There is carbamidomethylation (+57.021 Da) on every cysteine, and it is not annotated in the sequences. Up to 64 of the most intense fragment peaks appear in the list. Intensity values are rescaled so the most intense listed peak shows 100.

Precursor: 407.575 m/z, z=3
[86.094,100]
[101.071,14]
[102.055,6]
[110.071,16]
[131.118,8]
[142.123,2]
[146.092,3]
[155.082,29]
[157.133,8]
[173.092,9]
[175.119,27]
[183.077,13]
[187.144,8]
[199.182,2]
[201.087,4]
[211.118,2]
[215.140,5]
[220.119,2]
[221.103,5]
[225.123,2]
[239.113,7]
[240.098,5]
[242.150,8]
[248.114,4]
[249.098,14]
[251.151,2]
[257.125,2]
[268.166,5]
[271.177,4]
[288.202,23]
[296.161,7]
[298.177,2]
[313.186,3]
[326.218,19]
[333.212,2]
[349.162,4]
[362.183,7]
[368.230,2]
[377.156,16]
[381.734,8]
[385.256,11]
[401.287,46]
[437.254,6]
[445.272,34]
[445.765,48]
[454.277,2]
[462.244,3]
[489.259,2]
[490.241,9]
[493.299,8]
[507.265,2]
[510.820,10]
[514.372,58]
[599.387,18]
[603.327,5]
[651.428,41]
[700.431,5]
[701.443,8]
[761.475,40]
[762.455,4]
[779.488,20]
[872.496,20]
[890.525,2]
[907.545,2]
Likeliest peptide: EALQQHLLLR (very high)
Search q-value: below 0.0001; Protein: WW domain-containing protein (SMACR_09242, A0A8S8ZJK6); Taxon: Sordaria macrospora; Precursor neutral mass: 1219.703 Da; Order not shown by the fragments: E1-A2
Peak annotations:
[86.094,100] unassigned
[101.071,14] immonium Q
[102.055,6] a1
[110.071,16] immonium H
[131.118,8] unassigned
[142.123,2] unassigned
[146.092,3] unassigned
[155.082,29] unassigned
[157.133,8] unassigned
[173.092,9] a2
[175.119,27] y1
[183.077,13] b2-H2O
[187.144,8] unassigned
[199.182,2] unassigned
[201.087,4] b2
[211.118,2] unassigned
[215.140,5] unassigned
[220.119,2] unassigned
[221.103,5] unassigned
[225.123,2] unassigned
[239.113,7] unassigned
[240.098,5] unassigned
[242.150,8] internal-LQ
[248.114,4] unassigned
[249.098,14] unassigned
[251.151,2] internal-HL
[257.125,2] internal-QQ
[268.166,5] unassigned
[271.177,4] y2-NH3
[288.202,23] y2
[296.161,7] b3-H2O
[298.177,2] unassigned
[313.186,3] internal-ALQ
[326.218,19] y5++
[333.212,2] unassigned
[349.162,4] unassigned
[362.183,7] unassigned
[368.230,2] unassigned
[377.156,16] unassigned
[381.734,8] y6-NH3++
[385.256,11] unassigned
[401.287,46] y3
[437.254,6] unassigned
[445.272,34] unassigned
[445.765,48] y7-NH3++
[454.277,2] y7++
[462.244,3] unassigned
[489.259,2] unassigned
[490.241,9] unassigned
[493.299,8] unassigned
[507.265,2] internal-LQQH
[510.820,10] y8++
[514.372,58] y4
[599.387,18] unassigned
[603.327,5] unassigned
[651.428,41] y5
[700.431,5] unassigned
[701.443,8] unassigned
[761.475,40] unassigned
[762.455,4] y6-NH3
[779.488,20] y6
[872.496,20] unassigned
[890.525,2] y7-NH3
[907.545,2] y7

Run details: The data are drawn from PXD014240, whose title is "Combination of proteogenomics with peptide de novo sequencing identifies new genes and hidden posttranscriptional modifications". Sample: Sordaria macrospora. Proteins were proteolysed with trypsin.